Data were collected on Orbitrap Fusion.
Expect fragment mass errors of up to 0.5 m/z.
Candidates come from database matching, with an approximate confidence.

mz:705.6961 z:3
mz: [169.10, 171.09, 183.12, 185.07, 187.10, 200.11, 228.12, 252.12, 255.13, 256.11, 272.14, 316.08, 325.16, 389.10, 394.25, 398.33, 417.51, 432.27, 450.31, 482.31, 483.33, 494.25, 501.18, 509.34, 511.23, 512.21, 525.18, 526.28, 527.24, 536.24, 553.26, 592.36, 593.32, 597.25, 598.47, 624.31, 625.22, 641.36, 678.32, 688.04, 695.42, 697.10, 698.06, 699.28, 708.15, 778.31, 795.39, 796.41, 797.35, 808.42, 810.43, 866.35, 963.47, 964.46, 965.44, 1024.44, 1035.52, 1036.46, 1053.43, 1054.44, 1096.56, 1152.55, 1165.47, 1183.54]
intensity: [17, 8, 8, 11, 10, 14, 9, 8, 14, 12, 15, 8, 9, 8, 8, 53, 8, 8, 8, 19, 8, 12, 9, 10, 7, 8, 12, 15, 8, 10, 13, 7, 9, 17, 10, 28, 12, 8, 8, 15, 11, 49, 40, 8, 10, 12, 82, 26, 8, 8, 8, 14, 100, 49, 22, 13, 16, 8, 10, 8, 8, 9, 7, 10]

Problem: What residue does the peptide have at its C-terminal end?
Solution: K, that is, lysine.

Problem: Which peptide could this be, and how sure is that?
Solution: VK(+8)DMAAPGTSSVPAPTAGNAEK(+8)
Chance of being right: 99%

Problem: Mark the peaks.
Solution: y5+ at 526.28, y6+ at 597.25, y8+ at 795.39, y8++ at 398.33, y9+ at 866.35, y10+ at 963.47, b5+ at 553.26, b6+ at 624.31, b11+ at 1053.43, b12+ at 1152.55, y18-H2O++ at 808.42, b5-NH3+ at 536.24, b11-H2O+ at 1035.52, b4+ or y10++ at 482.31, b8+ or y8-NH3+ at 778.31, y8+ isotope at 796.41, y10+ isotope at 964.46

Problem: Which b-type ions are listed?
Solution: b5, b6, b11 and b12.

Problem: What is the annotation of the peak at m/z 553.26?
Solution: m/z 553.26 is labelled b5+, which refers to the first 5 residues (VKDMA), charge 1+.

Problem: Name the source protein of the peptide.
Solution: Probable ATP-dependent RNA helicase DDX46 (DDX46, Q7L014), residues 827 to 848.

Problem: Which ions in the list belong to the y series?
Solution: y5, y6, y8, y9 and y10.